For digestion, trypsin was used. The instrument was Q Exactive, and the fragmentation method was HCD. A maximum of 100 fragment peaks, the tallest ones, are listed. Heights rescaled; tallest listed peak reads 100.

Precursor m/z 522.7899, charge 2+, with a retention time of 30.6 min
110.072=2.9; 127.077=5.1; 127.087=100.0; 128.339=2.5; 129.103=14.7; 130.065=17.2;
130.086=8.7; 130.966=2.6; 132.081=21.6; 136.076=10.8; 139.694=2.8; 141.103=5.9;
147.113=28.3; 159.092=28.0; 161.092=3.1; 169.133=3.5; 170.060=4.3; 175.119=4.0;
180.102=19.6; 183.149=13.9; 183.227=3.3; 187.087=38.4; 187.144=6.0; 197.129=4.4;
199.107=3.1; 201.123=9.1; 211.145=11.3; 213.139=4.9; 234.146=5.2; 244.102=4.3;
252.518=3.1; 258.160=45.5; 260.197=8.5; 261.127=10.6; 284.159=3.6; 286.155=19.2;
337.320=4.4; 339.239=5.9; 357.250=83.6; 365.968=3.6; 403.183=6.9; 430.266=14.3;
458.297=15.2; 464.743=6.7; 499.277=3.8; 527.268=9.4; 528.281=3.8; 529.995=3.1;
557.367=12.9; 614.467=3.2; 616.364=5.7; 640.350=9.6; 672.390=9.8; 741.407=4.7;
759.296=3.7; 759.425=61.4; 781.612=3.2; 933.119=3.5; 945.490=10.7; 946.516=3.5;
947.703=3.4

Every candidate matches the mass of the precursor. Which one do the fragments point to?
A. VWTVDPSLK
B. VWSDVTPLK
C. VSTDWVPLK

VWSDVTPLK, labeled B. Matching b and y ions: 5 for A, 8 for B and 5 for C.

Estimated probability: 99%
What each peak is: 147.113 y1, 260.197 y2, 357.250 y3, 458.297 y4, 557.367 y5, 672.390 y6, 759.425 y7, 286.155 b2, 129.103 y1-H2O, 130.086 y1-NH3, 339.239 y3-H2O, 741.407 y7-H2O, 464.743 y8-NH3++, 258.160 a2, 183.149 int(PL-CO), 199.107 int(TP), 201.123 int(VT), 211.145 int(PL), 403.183 int(SDVT), 159.092 Imm-W
Likely co-fragmented peptide: RQGNALVTLSVPVSK, 3+, precursor 523.64. Ions: 234.146 y2, 430.266 y4, 527.268 b5, 616.364 y6, 640.350 b6